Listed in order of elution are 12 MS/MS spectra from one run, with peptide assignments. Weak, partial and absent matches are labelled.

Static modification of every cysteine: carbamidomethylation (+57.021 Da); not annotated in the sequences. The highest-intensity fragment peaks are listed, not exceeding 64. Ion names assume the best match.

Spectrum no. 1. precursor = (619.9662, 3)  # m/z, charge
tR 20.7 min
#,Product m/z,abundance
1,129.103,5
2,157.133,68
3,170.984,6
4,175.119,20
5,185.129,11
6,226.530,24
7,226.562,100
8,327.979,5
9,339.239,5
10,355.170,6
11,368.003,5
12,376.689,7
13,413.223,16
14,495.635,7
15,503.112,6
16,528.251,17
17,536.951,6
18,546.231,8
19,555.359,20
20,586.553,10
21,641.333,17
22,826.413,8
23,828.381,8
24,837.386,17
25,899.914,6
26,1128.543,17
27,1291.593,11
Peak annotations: a2 = 157.133, y1 = 175.119, y4 = 528.251, y16^2 = 837.386, y11 = 1128.543, y5 = 641.333, y3 = 413.223, b2 = 185.129, y12 = 1291.593, y7 = 826.413, y16-18^2 = 828.381, y6-17^2 = 376.689
Peptide call: AIGTSHYSGTGGQLDTHR, 90%

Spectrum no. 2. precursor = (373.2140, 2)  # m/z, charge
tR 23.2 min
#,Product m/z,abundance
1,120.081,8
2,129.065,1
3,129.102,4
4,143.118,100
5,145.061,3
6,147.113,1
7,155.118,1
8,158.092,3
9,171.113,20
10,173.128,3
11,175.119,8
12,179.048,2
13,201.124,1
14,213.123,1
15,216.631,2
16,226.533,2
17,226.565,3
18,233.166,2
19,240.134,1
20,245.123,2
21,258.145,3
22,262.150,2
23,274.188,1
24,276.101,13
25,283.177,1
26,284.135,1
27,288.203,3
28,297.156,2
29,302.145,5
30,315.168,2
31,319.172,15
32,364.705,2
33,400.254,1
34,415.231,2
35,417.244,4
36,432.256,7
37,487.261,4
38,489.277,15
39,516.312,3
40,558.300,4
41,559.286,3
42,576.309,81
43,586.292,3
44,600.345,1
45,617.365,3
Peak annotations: y1 = 175.119, y3 = 417.244, y1-17 = 158.092, y2 = 288.203, y4 = 516.312, y5 = 617.365, b2 = 129.065
Peptide call: GATVELR, 80%; alternatively something unlisted, 20%

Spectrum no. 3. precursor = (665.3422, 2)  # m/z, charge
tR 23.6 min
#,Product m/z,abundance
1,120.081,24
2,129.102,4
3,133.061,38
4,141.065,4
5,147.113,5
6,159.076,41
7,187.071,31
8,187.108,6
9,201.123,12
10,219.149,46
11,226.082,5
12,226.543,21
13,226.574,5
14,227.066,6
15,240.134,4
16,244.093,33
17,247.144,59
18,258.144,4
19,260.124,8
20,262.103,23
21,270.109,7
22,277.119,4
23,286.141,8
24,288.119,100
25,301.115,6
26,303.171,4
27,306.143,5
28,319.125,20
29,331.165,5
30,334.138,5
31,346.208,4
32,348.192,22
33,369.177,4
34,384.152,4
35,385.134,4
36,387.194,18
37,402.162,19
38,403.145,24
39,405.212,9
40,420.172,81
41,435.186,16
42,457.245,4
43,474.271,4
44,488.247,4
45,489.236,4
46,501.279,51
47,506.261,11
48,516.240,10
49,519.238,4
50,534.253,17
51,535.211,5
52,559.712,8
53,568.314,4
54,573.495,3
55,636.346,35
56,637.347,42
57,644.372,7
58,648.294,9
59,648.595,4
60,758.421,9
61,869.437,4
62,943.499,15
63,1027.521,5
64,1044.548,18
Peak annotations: a2 = 159.076, b2 = 187.071, y10 = 1044.548, b4 = 387.194, y9 = 943.499, y2-17 = 201.123, y7 = 758.421, b3 = 286.141, y6 = 644.372, y10-17 = 1027.521, y1 = 147.113, y4 = 474.271, y1-18 = 129.102, y4-17 = 457.245, y8-17 = 869.437, b4-18 = 369.177, a3 = 258.144, y3 = 346.208
Peptide call: DAVTGQNGLQQAK, 99%

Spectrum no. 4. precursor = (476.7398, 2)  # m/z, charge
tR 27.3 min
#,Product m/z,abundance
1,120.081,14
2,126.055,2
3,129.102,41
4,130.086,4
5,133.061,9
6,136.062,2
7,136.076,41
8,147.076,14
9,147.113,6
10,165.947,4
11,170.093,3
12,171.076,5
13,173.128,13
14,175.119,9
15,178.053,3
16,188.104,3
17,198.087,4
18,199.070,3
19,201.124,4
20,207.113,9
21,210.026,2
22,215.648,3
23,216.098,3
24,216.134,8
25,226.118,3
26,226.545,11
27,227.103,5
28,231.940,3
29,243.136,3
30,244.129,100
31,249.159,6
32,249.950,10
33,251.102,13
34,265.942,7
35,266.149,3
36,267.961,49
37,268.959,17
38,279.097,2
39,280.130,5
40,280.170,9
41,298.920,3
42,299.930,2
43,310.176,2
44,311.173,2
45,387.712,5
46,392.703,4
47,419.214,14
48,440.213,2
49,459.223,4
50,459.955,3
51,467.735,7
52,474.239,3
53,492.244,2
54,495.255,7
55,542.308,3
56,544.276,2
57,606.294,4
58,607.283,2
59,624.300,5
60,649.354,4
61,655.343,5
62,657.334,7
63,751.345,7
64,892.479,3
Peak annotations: immonium F = 120.081, y1 = 133.061, y4 = 495.255, precursor-18^2 = 467.735, y2 = 280.130, y5 = 624.300, b6-18 = 655.343, b2-18 = 198.087, y5-18 = 606.294, b2 = 216.098, b2-17 = 199.070, a2 = 188.104, b4-18 = 440.213, b3-18 = 311.173
Peptide call: QSLESKFN, 85%; alternatively something unlisted, 15%

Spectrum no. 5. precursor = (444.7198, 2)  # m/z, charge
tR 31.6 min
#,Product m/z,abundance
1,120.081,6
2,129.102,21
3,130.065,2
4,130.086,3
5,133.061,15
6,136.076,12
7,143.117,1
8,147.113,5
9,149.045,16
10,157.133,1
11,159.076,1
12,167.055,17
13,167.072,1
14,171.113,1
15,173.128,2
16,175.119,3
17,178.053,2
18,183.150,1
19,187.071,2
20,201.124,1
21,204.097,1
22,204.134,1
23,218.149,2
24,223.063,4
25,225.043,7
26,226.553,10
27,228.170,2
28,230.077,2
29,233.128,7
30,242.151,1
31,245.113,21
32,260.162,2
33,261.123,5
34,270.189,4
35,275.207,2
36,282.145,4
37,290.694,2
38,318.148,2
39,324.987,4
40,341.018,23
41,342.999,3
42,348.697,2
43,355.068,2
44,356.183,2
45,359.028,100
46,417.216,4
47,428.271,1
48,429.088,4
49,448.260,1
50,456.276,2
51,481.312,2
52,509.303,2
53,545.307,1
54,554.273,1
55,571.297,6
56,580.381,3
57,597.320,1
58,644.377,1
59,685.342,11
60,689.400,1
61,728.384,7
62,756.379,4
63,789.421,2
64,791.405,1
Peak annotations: y1 = 133.061, b5 = 685.342, a6 = 728.384, b4 = 571.297, b2 = 270.189, b6 = 756.379, y2-17 = 187.071, b3 = 456.276, b4-17 = 554.273, a3 = 428.271, y2 = 204.097
Peptide call: RLWDNAN, 50%; alternatively something unlisted, 50%

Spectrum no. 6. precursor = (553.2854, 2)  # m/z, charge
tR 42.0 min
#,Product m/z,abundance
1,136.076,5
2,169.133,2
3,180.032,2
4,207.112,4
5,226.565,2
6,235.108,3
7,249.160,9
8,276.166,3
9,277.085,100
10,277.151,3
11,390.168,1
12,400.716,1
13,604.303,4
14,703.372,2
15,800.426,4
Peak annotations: y8 = 800.426, a2 = 207.112, y6 = 604.303, b2 = 235.108, y2 = 276.166, y7 = 703.372, y8^2 = 400.716
Peptide call: SFAPVGGVDTR, 90%

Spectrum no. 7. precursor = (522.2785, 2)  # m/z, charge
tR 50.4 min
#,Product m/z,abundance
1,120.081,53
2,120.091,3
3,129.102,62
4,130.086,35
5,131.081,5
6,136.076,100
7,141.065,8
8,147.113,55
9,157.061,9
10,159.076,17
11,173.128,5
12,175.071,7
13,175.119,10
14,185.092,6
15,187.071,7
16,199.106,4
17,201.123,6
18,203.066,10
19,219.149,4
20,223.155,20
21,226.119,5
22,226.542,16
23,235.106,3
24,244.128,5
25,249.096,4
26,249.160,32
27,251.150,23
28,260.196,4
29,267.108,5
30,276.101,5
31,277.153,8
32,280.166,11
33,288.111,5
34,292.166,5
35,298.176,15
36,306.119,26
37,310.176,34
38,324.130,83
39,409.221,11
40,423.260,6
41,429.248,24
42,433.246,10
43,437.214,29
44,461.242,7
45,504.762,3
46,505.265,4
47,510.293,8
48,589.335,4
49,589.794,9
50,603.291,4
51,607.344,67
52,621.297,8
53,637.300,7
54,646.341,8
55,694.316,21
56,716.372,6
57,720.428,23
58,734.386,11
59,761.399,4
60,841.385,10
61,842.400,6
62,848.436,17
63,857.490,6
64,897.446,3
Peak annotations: immonium Y = 136.076, b3 = 324.130, y5 = 607.344, y1-18 = 129.102, y1 = 147.113, y1-17 = 130.086, y2 = 310.176, internal-LY-28 = 249.160, b4 = 437.214, b3-18 = 306.119, y7^2 = 429.248, internal-HL = 251.150, y6 = 720.428, internal-HL-28 = 223.155, a2 = 159.076, internal-LPS = 298.176, internal-LPS-18 = 280.166, a4 = 409.221, b7 = 734.386, b6 = 621.297, internal-LY = 277.153, y4 = 510.293, internal-PSLY = 461.242, b2 = 187.071, internal-PS = 185.092, y7 = 857.490, b7-18 = 716.372, y3 = 423.260, internal-SL = 201.123, y2-18 = 292.166, internal-SL-28 = 173.128, internal-EH = 267.108, b6-18 = 603.291, internal-EH-18 = 249.096, y5-18 = 589.335, b8 = 897.446
Peptide call: GEHLPSLYK, 99%

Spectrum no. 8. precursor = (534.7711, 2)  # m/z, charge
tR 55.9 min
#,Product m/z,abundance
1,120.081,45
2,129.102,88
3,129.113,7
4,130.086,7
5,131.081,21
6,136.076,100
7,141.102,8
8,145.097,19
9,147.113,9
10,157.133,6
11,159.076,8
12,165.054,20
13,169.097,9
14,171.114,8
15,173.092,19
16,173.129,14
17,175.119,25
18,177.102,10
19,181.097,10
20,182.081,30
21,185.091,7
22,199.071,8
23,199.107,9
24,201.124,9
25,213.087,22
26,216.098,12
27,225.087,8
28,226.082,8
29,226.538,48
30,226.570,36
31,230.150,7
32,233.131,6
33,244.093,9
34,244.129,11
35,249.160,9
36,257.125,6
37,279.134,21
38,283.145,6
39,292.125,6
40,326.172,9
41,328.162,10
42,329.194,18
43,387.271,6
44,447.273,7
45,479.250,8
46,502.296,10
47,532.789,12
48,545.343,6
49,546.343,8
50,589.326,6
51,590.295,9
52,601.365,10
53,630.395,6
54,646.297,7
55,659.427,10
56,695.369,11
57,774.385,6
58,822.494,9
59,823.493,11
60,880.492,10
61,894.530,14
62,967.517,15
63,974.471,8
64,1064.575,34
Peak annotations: immonium Y = 136.076, y1 = 182.081, b5 = 590.295, b2 = 171.114, y4 = 479.250
Peptide call: VAQQYPTVY, 45%; alternatively something unlisted, 55%

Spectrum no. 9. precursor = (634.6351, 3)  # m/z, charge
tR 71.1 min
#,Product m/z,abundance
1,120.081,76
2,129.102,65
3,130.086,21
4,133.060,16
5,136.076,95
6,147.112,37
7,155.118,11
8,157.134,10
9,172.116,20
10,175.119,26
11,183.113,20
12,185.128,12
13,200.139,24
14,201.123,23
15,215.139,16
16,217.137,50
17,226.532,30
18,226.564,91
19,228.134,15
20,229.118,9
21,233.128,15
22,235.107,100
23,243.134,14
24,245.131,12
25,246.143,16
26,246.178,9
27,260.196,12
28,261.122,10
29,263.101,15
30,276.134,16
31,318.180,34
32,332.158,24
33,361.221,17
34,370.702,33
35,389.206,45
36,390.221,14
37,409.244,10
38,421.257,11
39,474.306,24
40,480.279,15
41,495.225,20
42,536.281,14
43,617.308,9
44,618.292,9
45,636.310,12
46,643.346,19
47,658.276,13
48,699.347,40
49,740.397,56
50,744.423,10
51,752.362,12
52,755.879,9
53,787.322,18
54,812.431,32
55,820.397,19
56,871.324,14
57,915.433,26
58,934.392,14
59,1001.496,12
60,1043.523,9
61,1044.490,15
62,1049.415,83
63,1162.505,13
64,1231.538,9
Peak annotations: a2 = 235.107, immonium Y = 136.076, b9 = 1049.415, immonium F = 120.081, y1-18 = 129.102, y6 = 740.397, y1 = 147.112, y6^2 = 370.702, internal-PYA = 332.158, y1-17 = 130.086, internal-PYAY = 495.225, y5 = 643.346, y14^2 = 820.397, b2 = 263.101, y4 = 480.279, b8 = 934.392, b10 = 1162.505, y3 = 409.244, y13^2 = 755.879, y2 = 246.178
Peptide call: DFEGRVDDDLPYAYVK, 99%

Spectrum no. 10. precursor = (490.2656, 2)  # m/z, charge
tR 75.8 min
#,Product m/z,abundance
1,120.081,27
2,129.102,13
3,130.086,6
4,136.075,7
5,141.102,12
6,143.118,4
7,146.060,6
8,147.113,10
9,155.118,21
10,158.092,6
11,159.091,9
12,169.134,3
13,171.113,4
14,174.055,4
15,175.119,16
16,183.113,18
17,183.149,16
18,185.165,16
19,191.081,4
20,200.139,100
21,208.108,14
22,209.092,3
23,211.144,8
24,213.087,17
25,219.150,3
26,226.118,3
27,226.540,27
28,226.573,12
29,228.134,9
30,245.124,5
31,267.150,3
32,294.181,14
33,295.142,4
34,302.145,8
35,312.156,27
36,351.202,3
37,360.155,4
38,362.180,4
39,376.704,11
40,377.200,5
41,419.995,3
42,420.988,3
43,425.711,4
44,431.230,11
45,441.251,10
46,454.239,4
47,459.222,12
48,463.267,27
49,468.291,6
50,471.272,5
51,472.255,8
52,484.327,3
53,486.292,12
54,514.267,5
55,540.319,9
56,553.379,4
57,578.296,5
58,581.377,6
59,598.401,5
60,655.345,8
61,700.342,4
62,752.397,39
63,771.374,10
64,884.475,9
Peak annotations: a2 = 200.139, y6 = 752.397, internal-PDV = 312.156, immonium F = 120.081, y2 = 294.181, y1-18 = 129.102, internal-PDVF = 459.222, y6^2 = 376.704, y3 = 441.251, y1 = 147.113, b2 = 228.134, y4 = 540.319, y5 = 655.345, y1-17 = 130.086
Peptide call: NIPDVFFK, 99%

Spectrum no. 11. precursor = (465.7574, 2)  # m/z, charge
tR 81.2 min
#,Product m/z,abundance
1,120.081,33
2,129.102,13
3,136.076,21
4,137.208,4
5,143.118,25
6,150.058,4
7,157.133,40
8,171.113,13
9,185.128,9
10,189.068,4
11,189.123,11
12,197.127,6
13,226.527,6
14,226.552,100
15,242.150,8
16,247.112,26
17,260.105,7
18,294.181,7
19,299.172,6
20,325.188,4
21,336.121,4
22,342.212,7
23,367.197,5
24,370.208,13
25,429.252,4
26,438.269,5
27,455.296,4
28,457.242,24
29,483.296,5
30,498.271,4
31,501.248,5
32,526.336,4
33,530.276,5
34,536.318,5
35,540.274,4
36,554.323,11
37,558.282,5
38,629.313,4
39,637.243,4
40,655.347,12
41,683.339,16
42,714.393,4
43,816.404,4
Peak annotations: a2 = 157.133, precursor-17^2 = 457.242, y2-18 = 171.113, b5 = 370.208, y2 = 189.123, b2 = 185.128, b3 = 242.150, a5 = 342.212, internal-AMG = 260.105, internal-IGAG = 299.172, b7-18 = 536.318, b6 = 483.296, a6 = 455.296
Peptide call: AIGAGLAMGIG, 90%

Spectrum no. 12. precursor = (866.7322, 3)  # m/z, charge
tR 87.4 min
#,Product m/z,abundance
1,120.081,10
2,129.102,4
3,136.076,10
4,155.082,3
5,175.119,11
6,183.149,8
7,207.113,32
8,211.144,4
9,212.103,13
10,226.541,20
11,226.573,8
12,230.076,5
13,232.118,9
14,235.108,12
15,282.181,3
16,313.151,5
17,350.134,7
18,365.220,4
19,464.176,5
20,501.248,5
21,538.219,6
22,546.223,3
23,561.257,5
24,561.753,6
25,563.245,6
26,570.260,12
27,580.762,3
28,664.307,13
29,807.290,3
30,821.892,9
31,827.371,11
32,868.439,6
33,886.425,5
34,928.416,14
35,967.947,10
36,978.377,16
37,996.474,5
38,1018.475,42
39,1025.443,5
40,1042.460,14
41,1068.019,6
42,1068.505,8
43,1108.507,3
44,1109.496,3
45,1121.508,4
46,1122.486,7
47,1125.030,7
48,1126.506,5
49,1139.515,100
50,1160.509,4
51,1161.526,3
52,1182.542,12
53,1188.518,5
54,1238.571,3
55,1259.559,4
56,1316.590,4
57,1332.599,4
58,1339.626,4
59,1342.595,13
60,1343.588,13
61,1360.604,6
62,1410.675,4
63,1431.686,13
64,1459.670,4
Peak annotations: y8 = 1139.515, y16^2 = 1018.475, a2 = 207.113, b8 = 978.377, y6 = 928.416, y7 = 1042.460, y4 = 664.307, b12-17 = 1343.588, b12-18 = 1342.595, internal-PN = 212.103, b2 = 235.108, y8^2 = 570.260, y19^2 = 1182.542, y1 = 175.119, y15^2 = 967.947, immonium F = 120.081, immonium Y = 136.076, internal-PI-28 = 183.149, y18^2 = 1125.030, y8-17 = 1122.486, b3 = 350.134, b5 = 563.245, y8-17^2 = 561.753, y17^2 = 1068.019, b12 = 1360.604, b10 = 1188.518, y8-18^2 = 561.257, internal-PNT = 313.151, y14^2 = 886.425, b4 = 464.176, y7-17 = 1025.443, y3 = 501.248, internal-DN = 230.076, b13 = 1459.670, b11 = 1259.559, internal-PI = 211.144, a12 = 1332.599, y11 = 1410.675, y10 = 1339.626, y8-18 = 1121.508, y9 = 1238.571, b5-17 = 546.223, internal-PIA = 282.181
Peptide call: SFDNVTYEPIATVPNTYYYYR plus a sodium ion in place of a proton (+21.982 Da), site not determined, 90%

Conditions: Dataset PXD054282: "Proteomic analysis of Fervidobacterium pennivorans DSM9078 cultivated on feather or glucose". Sample from Fervidobacterium pennivorans DSM 9078. Experimental condition: strain: DSM 9078; genome: CP003260. The protein sample was treated with trypsin for digestion. Spectrometer: Orbitrap Exploris 480.